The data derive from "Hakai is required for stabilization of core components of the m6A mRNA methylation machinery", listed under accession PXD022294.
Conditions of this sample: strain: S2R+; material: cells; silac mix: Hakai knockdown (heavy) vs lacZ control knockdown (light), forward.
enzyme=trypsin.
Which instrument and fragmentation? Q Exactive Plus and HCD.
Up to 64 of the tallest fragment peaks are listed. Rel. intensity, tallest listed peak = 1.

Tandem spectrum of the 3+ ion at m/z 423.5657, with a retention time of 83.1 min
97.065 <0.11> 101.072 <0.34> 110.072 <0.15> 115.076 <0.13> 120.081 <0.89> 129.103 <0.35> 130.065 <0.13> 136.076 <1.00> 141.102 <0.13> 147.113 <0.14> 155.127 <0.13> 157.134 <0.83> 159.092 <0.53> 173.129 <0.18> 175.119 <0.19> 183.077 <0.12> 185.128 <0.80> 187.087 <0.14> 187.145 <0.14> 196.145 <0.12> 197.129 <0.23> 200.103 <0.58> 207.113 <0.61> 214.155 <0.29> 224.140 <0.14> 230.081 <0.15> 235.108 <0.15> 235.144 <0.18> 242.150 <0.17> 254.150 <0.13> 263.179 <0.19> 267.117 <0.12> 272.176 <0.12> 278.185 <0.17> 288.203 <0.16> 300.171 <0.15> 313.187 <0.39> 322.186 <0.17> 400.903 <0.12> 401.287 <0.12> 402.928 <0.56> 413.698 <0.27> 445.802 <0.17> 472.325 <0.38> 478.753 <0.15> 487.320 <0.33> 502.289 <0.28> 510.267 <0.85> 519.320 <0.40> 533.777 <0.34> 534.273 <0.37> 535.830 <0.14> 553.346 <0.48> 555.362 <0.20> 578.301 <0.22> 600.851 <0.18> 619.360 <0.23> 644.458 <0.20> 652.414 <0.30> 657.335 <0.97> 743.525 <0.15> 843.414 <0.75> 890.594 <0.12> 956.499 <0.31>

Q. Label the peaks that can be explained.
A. 657.335 [y5], 120.081 [imm(F)], 510.267 [y4], 157.134 [a2], 185.128 [b2], 843.414 [y6], 207.113 [internal-FS-CO], 200.103 [internal-AQ], 159.092 [imm(W)], 313.187 [b3], 534.273 [b9-NH3 2+], 101.072 [imm(Q)], 533.777 [b9-H2O 2+], 956.499 [y7], 214.155 [internal-QL-CO], 413.698 [y6-NH3 2+], 578.301 [y9 2+], 242.150 [internal-QL], 322.186 [y2], 110.072 [imm(H)], 478.753 [y7 2+], 235.108 [internal-FS], 300.171 [internal-LW], 272.176 [internal-LW-CO]

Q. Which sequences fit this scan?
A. LAQLWFSTHR[+10.0083] [almost certain]

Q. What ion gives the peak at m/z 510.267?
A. The ion y4 gives the peak at m/z 510.267; it corresponds to the last 4 residues (STHR), charge 1+.

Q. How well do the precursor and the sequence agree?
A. The error is +4.1 ppm, given a calculated m/z of 423.5640.

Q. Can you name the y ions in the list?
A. y2, y4, y5, y6, y7 and y9.